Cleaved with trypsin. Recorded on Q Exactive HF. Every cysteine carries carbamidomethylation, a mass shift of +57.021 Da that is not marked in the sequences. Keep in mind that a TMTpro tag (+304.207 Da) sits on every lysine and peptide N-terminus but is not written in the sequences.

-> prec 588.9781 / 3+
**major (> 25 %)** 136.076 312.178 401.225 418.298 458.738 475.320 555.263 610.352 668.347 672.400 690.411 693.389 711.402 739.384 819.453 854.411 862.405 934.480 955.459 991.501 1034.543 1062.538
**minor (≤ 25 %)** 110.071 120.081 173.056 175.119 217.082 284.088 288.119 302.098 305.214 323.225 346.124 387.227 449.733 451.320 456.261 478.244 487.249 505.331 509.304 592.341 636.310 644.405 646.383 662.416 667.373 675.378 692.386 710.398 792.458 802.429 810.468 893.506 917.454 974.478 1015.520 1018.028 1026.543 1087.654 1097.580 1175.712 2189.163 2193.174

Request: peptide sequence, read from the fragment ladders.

The precursor, m/z 588.9781 with charge state 3+, has neutral mass 1763.912 Da.

y ions, from the C-terminus, starting at water plus a proton (19.018):
y1 175.119: +156.101 = R
y2 312.178: +137.059 = H
y? 555.263: +243.085 = possibly D + Q, or E + N, or G + W
y? 668.347: +113.084 = L/I
y? 739.384: +71.037 = A
y? 854.411: +115.027 = D
y? 955.459: +101.048 = T
Delta (MH+ - last y): 809.46 = unidentified residues

b ladder, starting at 1.007 for a proton, read from the N-terminus:
b2 509.304: +508.297 = possibly F + G, after taking off the terminal +304.21
b3 610.352: +101.048 = T
b4 711.402: +101.050 = T
b5 810.468: +99.066 = V
b7 1026.543: +216.075 = possibly D + T, or E + S
b8 1097.580: +71.037 = A

Sequence with mass gaps: [508.297 Da]TTVTDAL[243.085 Da]HR. Each L may be isoleucine.

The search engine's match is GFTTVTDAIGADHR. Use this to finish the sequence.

(tmtpro)-GF accounts for the 508.297 gap (calc. 508.297).
GAD accounts for the 243.085 gap (calc. 243.086).
Peptide mass: 1763.913 Da (calculated).

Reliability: secure
Identified fragments: 110.071 -> imm(H), 120.081 -> imm(F), 175.119 -> y1, 288.119 -> internal TDA, 305.214 -> whole tag, 312.178 -> y2, 509.304 -> b2, 555.263 -> y5, 592.341 -> b3-H2O, 610.352 -> b3, 668.347 -> y6, 693.389 -> b4-H2O, 711.402 -> b4, 739.384 -> y7, 792.458 -> b5-H2O, 810.468 -> b5, 854.411 -> y8, 893.506 -> b6-H2O, 955.459 -> y9, 1026.543 -> b7, 1097.580 -> b8